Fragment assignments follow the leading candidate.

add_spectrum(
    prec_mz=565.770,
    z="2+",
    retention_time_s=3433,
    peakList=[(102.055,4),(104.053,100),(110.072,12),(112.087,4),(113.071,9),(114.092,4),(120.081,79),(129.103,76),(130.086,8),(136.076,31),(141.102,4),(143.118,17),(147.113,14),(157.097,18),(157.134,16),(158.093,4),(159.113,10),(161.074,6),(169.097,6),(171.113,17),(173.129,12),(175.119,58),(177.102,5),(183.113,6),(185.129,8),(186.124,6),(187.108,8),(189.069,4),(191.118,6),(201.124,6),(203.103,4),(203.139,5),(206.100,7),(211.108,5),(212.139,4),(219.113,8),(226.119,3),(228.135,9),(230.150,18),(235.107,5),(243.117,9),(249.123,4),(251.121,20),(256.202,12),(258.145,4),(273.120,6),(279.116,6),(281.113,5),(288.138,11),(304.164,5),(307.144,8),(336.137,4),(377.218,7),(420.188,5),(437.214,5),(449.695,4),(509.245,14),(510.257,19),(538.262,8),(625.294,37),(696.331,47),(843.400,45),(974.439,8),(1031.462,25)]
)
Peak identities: 104.053: immonium M | 120.081: immonium F | 129.103: a2 | 175.119: y1 | 696.331: y6 | 843.400: y7 | 625.294: y5 | 1031.462: y9 | 251.121: MF-CO internal | 157.097: b2 | 288.138: b3 | 538.262: y4 | 974.439: y8 | 219.113: FA internal | 191.118: FA-CO internal | 279.116: MF internal | 273.120: y2-NH3 | 161.074: GM-CO internal | 420.188: y3-NH3 | 437.214: y3 | 249.123: TF internal | 112.087: immonium R-NH3 | 158.093: y1-NH3 | 189.069: GM internal | 336.137: GMF internal
Top candidate: VGMFASTFDR 0.99
Matched intensity: 63% | Cleavages seen: 8 of 9 | Protein's organism: Equus caballus | Observed mass: 1129.525 Da

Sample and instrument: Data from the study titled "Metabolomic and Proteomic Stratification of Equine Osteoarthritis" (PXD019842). The specimen is from Equus caballus. Sample details: material: synovial fluid; extract: ProteoMiner depleted. Enzyme: trypsin. These spectra were measured on Q Exactive.